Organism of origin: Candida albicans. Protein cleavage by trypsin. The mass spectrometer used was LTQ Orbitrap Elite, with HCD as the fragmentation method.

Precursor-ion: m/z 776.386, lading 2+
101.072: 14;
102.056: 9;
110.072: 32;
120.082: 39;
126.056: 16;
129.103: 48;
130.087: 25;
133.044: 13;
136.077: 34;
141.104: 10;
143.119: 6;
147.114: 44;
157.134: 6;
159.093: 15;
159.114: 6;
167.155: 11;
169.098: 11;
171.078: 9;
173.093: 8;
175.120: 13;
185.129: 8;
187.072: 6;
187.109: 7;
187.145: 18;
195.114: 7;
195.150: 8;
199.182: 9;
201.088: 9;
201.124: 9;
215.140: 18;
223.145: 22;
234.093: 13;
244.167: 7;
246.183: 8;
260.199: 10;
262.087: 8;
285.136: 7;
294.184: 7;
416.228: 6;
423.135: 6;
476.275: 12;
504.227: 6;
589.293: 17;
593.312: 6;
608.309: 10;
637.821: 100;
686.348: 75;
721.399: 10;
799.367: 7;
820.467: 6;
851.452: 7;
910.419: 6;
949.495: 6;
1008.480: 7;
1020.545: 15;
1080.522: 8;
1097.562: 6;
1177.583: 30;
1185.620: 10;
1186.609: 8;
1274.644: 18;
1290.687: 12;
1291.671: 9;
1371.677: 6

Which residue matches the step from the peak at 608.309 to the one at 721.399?
The peaks are 113.090 apart, matching leucine or isoleucine (L/I) with residue mass 113.084.

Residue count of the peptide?
15 residues in total.

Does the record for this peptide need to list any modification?
Yep: carbamidomethylation on C1 and carbamidomethylation on C11.

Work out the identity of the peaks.
147.114,y1
260.199,y2
608.309,y5
721.399,y6
820.467,y7
1020.545,y9
1290.687,y13
262.087,b2
129.103,y1-18
130.087,y1-17
133.044,a1
234.093,a2
102.056,imm. E

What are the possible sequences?
C(cam)TGGGVAEVIC(cam)STLK - 99%